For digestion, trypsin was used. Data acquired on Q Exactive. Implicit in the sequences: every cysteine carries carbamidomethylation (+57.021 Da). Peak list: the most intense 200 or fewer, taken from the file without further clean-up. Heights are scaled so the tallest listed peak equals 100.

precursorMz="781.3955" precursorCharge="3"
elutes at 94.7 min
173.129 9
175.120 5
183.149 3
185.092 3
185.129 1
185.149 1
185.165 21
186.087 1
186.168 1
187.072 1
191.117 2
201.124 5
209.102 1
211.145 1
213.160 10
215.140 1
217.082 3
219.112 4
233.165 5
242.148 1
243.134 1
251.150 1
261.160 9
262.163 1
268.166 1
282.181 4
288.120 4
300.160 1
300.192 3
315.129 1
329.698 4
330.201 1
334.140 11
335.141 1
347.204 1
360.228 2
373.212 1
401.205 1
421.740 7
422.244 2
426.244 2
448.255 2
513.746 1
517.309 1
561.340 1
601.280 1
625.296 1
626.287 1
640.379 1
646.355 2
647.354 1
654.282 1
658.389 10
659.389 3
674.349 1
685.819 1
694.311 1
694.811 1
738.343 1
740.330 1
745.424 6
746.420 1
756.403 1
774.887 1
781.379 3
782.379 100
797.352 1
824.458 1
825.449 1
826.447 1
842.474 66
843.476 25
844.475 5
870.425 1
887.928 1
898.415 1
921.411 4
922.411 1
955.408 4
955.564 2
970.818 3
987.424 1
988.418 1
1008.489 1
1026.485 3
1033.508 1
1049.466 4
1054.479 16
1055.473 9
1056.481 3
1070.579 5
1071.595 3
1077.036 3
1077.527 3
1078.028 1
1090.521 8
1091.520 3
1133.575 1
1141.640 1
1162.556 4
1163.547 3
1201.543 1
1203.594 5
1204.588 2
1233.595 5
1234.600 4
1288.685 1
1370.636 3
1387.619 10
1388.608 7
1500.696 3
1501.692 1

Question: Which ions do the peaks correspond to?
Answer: [(173.129, "int. IS-CO"), (175.120, "y1"), (183.149, "int. LP-CO"), (185.092, "int. PS"), (185.129, "int. AI"), (187.072, "int. DA"), (191.117, "int. FA-CO"), (201.124, "int. IS"), (211.145, "int. LP"), (215.140, "int. LT"), (217.082, "b2"), (219.112, "int. FA"), (288.120, "b3"), (329.698, "y6^2"), (330.201, "y6^2+i"), (334.140, "int. FAD"), (335.141, "int. FAD+i"), (347.204, "y3"), (373.212, "y7^2"), (401.205, "b4"), (421.740, "y8^2"), (422.244, "y8^2+i"), (448.255, "y4"), (561.340, "y5"), (601.280, "b12^2"), (625.296, "b6"), (640.379, "y6-H2O"), (658.389, "y6"), (659.389, "y6+i"), (694.311, "b14^2"), (694.811, "b14^2+i"), (740.330, "b7"), (745.424, "y7"), (797.352, "b8"), (824.458, "y8-H2O"), (825.449, "y8-NH3"), (826.447, "y8-NH3+i"), (842.474, "y8"), (843.476, "y8+i"), (844.475, "y8+2i"), (955.408, "b10"), (955.564, "y9"), (1026.485, "a11"), (1054.479, "b11"), (1055.473, "b11+i"), (1056.481, "b11+2i"), (1070.579, "y10"), (1141.640, "y11"), (1201.543, "b12"), (1288.685, "y12"), (1387.619, "b14"), (1500.696, "b15"), (1501.692, "b15+i")]

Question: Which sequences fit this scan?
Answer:
* TDAISHDGTGVFADLPSPLTATR (0.99)
Probable second peptide in the scan: VISIEGQEIHIQGLSFHALQCDEAGTIR, charge 4, m/z 781.15; its peaks: b2 213.160, b3 300.192, y5 517.309, y6 646.355, y8 921.411, y9 1049.466, y10 1162.556, y11 1233.595